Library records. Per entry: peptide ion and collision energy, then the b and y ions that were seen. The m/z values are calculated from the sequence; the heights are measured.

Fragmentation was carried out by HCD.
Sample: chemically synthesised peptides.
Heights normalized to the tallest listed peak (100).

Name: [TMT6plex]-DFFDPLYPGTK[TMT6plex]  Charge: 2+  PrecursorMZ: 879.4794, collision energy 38
(345.197,33) "b(1)",(376.276,15) "y(1)",(492.266,21) "b(2)",(534.345,6) "y(3)",(631.398,100) "y(4)"
(639.334,15) "b(3)",(754.361,90) "b(4)",(794.461,17) "y(5)",(851.414,6) "b(5)",(907.545,2) "y(6)"
(964.498,14) "b(6)",(1004.598,24) "y(7)",(1119.625,1) "y(8)",(1127.561,8) "b(7)"

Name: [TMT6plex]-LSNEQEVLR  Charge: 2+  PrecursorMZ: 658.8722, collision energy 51
(175.119,100) "y(1)",(288.203,13) "y(2)",(343.254,51) "b(1)",(387.211,1) "y(6)²⁺",(387.271,14) "y(3)"
(430.286,33) "b(2)",(544.329,51) "b(3)",(644.373,6) "y(5)",(673.372,36) "b(4)",(801.430,13) "b(5)"
(930.473,4) "b(6)",(974.490,2) "y(8)"

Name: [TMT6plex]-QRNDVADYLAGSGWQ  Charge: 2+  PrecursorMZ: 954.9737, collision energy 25
(147.076,40) "y(1)",(333.156,32) "y(2)",(358.229,6) "b(1)",(390.177,11) "y(3)",(477.209,12) "y(4)"
(514.330,4) "b(2)",(514.770,37) "b(7)²⁺",(534.231,33) "y(5)",(596.301,16) "b(8)²⁺",(605.268,37) "y(6)"
(628.373,4) "b(3)",(652.843,28) "b(9)²⁺",(688.362,38) "b(10)²⁺",(716.873,22) "b(11)²⁺",(718.352,14) "y(7)"
(743.400,41) "b(4)",(760.389,40) "b(12)²⁺",(788.899,73) "b(13)²⁺",(842.468,14) "b(5)",(881.415,45) "y(8)"
(881.939,100) "b(14)²⁺",(913.505,13) "b(6)",(996.442,2) "y(9)",(1028.532,76) "b(7)",(1067.479,2) "y(10)"
(1166.548,4) "y(11)",(1191.596,11) "b(8)",(1304.680,19) "b(9)",(1375.717,21) "b(10)",(1432.738,7) "b(11)"
(1519.770,6) "b(12)",(1551.719,1) "y(14)",(1576.792,11) "b(13)"

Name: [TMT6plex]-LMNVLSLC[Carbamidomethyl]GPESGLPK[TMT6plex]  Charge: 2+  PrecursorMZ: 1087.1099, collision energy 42
(343.254,35) "b(1)",(376.276,16) "y(1)",(473.328,100) "y(2)",(474.295,19) "b(2)",(586.413,4) "y(3)"
(588.338,54) "b(3)",(643.434,5) "y(4)",(687.406,31) "b(4)",(730.466,5) "y(5)",(800.490,17) "b(5)"
(887.522,13) "b(6)",(956.561,2) "y(7)",(1000.606,3) "b(7)",(1013.583,3) "y(8)",(1160.637,2) "b(8)"
(1173.614,1) "y(9)",(1217.658,2) "b(9)"

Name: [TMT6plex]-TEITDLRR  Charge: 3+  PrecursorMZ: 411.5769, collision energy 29
(175.119,9) "y(1)",(222.656,100) "y(3)²⁺",(280.169,2) "y(4)²⁺",(330.693,1) "y(5)²⁺",(331.220,3) "y(2)"
(387.235,6) "y(6)²⁺",(444.304,1) "y(3)",(460.260,16) "b(2)",(529.806,4) "b(7)²⁺",(559.331,1) "y(4)"
(573.345,6) "b(3)",(674.392,2) "b(4)",(789.419,33) "b(5)"

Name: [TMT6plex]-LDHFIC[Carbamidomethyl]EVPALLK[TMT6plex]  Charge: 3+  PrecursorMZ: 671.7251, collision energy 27
(298.174,1) "b(3)²⁺",(371.708,8) "b(4)²⁺",(376.276,11) "y(1)",(385.771,43) "y(5)²⁺",(428.250,6) "b(5)²⁺"
(435.305,3) "y(6)²⁺",(458.281,1) "b(2)",(489.360,14) "y(2)",(508.265,13) "b(6)²⁺",(572.787,100) "b(7)²⁺"
(595.340,3) "b(3)",(602.444,10) "y(3)",(622.321,78) "b(8)²⁺",(670.847,3) "b(9)²⁺",(673.481,6) "y(4)"
(706.366,8) "b(10)²⁺",(742.409,4) "b(4)",(762.908,4) "b(11)²⁺",(770.534,92) "y(5)",(855.493,9) "b(5)"
(869.602,3) "y(6)",(998.645,2) "y(7)",(1144.566,3) "b(7)",(1158.675,2) "y(8)",(1243.634,12) "b(8)"

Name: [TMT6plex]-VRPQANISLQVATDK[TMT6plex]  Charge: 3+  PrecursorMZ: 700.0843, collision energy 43
(291.700,2) "b(3)²⁺",(329.239,5) "b(1)",(355.729,3) "b(4)²⁺",(376.276,100) "y(1)",(391.248,4) "b(5)²⁺"
(448.269,58) "b(6)²⁺",(485.340,10) "b(2)",(491.303,47) "y(2)",(504.811,23) "b(7)²⁺",(548.327,76) "b(8)²⁺"
(582.393,5) "b(3)",(592.350,43) "y(3)",(604.869,19) "b(9)²⁺",(663.387,60) "y(4)",(668.899,29) "b(10)²⁺"
(710.451,4) "b(4)",(718.433,3) "b(11)²⁺",(762.456,22) "y(5)",(781.488,3) "b(5)",(890.514,7) "y(6)"
(895.531,24) "b(6)",(1003.599,3) "y(7)",(1008.615,3) "b(7)",(1090.631,3) "y(8)",(1095.647,16) "b(8)"
(1208.731,8) "b(9)",(1336.790,4) "b(10)"

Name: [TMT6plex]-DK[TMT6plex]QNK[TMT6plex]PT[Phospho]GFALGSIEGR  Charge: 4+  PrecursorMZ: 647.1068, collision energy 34
(175.119,25) "y(1)",(232.140,100) "y(2)",(237.637,2) "y(4)²⁺",(345.197,21) "b(1)",(351.731,9) "b(2)²⁺"
(361.183,12) "y(3)",(366.206,4) "y(7)²⁺",(415.760,8) "b(3)²⁺",(434.610,72) "b(5)³⁺",(466.961,4) "b(6)³⁺"
(472.782,17) "b(4)²⁺",(474.267,11) "y(4)",(561.299,19) "y(5)",(595.329,9) "b(9)³⁺",(619.008,8) "b(10)³⁺"
(651.411,22) "b(5)²⁺",(656.702,4) "b(11)³⁺",(731.405,32) "y(7)",(747.743,7) "y(16)³⁺",(802.442,24) "y(8)"
(804.436,6) "b(16)³⁺",(892.489,10) "b(9)²⁺",(949.510,7) "y(9)",(1006.532,24) "y(10)"

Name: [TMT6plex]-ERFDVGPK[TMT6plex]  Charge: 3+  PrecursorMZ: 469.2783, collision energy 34
(237.168,16) "y(2)²⁺",(258.161,8) "b(2)²⁺",(265.679,6) "y(3)²⁺",(331.695,1) "b(3)²⁺",(359.213,3) "b(1)"
(376.276,16) "y(1)",(389.208,100) "b(4)²⁺",(438.742,4) "b(5)²⁺",(467.253,7) "b(6)²⁺",(473.328,25) "y(2)"
(515.314,1) "b(2)",(515.780,2) "b(7)²⁺",(524.311,3) "y(7)²⁺",(530.350,29) "y(3)",(629.418,22) "y(4)"
(744.445,1) "y(5)",(777.409,4) "b(4)",(891.514,1) "y(6)",(933.499,1) "b(6)"

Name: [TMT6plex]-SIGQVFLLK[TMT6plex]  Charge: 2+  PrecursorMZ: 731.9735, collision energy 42
(317.202,100) "b(1)",(376.276,79) "y(1)",(430.286,32) "b(2)",(487.308,36) "b(3)",(489.360,49) "y(2)"
(602.444,29) "y(3)",(615.366,88) "b(4)",(714.435,50) "b(5)",(749.512,29) "y(4)",(848.581,10) "y(5)"
(861.503,40) "b(6)",(974.587,19) "b(7)",(976.639,4) "y(6)",(1033.661,8) "y(7)",(1087.671,6) "b(8)"
(1146.745,2) "y(8)"

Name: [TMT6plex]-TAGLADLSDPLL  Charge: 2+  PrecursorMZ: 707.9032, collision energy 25
(132.102,3) "y(1)",(245.186,8) "y(2)",(342.239,67) "y(3)",(457.266,8) "y(4)",(572.361,5) "b(4)"
(643.398,9) "b(5)",(758.425,20) "b(6)",(871.509,13) "b(7)",(958.541,19) "b(8)",(1073.568,100) "b(9)"